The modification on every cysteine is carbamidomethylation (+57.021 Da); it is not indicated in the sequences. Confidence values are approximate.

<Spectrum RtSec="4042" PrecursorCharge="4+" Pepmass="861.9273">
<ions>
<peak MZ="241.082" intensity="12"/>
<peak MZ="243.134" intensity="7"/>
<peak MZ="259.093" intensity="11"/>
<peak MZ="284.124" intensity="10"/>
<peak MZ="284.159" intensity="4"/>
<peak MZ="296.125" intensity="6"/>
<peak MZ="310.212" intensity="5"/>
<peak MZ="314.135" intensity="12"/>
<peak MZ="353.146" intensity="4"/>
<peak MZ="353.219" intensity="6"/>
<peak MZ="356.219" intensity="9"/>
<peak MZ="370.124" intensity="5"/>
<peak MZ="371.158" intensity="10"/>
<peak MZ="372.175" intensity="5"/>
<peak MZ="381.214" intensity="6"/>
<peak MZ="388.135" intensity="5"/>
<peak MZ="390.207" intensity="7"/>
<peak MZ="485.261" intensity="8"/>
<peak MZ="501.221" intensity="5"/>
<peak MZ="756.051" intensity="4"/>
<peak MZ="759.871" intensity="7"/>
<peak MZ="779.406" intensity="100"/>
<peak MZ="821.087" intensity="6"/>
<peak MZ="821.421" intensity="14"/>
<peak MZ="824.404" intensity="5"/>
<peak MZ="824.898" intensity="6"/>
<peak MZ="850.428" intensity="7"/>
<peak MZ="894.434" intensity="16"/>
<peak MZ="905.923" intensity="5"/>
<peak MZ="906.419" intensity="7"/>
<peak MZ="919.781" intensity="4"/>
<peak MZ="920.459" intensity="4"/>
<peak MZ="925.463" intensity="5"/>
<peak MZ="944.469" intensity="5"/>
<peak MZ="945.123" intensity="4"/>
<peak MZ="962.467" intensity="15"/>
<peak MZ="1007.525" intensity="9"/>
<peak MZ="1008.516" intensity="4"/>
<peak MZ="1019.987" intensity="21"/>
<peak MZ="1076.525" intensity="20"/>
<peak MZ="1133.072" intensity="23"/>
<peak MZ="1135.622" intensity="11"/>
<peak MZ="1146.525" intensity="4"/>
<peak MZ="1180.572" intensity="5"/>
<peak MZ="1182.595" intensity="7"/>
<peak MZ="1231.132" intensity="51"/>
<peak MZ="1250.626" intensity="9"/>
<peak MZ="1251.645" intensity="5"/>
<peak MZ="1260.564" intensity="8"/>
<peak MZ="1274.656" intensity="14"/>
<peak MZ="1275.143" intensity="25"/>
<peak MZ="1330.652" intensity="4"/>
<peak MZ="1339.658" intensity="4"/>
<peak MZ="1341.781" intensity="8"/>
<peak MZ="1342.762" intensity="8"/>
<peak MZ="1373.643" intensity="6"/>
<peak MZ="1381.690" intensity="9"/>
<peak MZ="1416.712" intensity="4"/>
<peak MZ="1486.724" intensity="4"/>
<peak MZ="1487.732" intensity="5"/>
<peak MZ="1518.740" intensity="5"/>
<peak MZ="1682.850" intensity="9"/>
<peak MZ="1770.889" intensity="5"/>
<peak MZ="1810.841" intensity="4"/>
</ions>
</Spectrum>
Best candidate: LLEEEGPESPVLLDLYEHMDKLDPSTFATR (confident, 99%)
Monoisotopic mass: 3443.6807 Da
Error: -0.2 ppm
Share of listed intensity explained: 80%
Bond coverage: 20 of 29
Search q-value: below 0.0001
From protein: ABC transporter domain-containing protein (FG02025.1, I1RED8)
Neutral mass: 3443.680 Da
Order not fixed by the main ion series: L1-E3, P7-E8, P24-R30
Ion assignments:
779.41: y7
390.21: y7 2+
894.43: y8
1007.53: y9
1135.62: y10
1250.63: y11
1381.69: y12
1518.74: y13
759.87: y13 2+
824.40: y14 2+
1810.84: y15
905.92: y15 2+
962.47: y16 2+
1019.99: y17 2+
1076.53: y18 2+
1133.07: y19 2+
1182.60: y20 2+
1231.13: y21 2+
821.09: y21 3+
1274.66: y22 2+
925.46: y24 3+
944.47: y25 3+
356.22: b3
485.26: b4
1180.57: b11
1330.65: y23-NH3 2+
1146.53: b20-H2O 2+
1373.64: b24-NH3 2+
1416.71: b25-H2O 2+
241.08: EE-H2O internal
243.13: LE internal
259.09: EE internal
284.12: EGP internal
284.16: SPV internal
296.13: PES-H2O internal
310.21: PVL internal
314.14: PES internal
370.12: EEE-H2O internal
371.16: GPES internal
372.18: LEE internal
388.14: EEE internal
501.22: LEEE internal
821.42: y21 3+ isotope
906.42: y15 2+ isotope

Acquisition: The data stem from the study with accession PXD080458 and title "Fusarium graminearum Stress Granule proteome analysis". Sample: Fusarium graminearum. Cleavage enzyme: trypsin. Mass spectrometer: Q Exactive.